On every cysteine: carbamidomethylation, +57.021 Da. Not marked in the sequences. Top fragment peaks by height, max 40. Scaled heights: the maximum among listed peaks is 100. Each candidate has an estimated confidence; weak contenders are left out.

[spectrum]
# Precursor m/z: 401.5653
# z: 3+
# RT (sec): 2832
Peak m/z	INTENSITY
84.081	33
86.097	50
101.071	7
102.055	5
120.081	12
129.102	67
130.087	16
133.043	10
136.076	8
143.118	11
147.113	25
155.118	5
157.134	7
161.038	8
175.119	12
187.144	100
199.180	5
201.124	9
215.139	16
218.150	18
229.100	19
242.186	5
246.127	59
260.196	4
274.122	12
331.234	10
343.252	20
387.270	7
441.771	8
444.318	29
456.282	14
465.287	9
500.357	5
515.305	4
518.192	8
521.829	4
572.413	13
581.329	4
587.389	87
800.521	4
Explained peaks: 147.113 y1, 218.150 y2, 331.234 y3, 444.318 y4, 572.413 y5, 343.252 y6(2+), 800.521 y7, 465.287 y8(2+), 521.829 y9(2+), 274.122 b2, 518.192 b4, 129.102 y1-H2O, 130.087 y1-NH3, 201.124 y2-NH3, 456.282 y8-H2O(2+), 133.043 a1, 246.127 a2, 242.186 internal LK, 84.081 immonium K-NH3, 86.097 immonium L/I, 102.055 immonium E
Hits: {"CIEDLKLLAK": "99%"}
Modified residues: only the fixed ones
Matched intensity: 56%
Bond coverage: 9 of 9
From protein: ATP synthase peripheral stalk subunit b, mitochondrial (Atp5pb, Q9CQQ7)
Species: Mus musculus
Neutral mass: 1201.674 Da
Residues whose order the peaks leave open: none

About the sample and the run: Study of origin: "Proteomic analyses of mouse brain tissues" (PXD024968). The sample originates from Mus musculus. Digestion of the proteins employed trypsin. The fragmentation method was HCD, and the measurements were made on Q Exactive HF.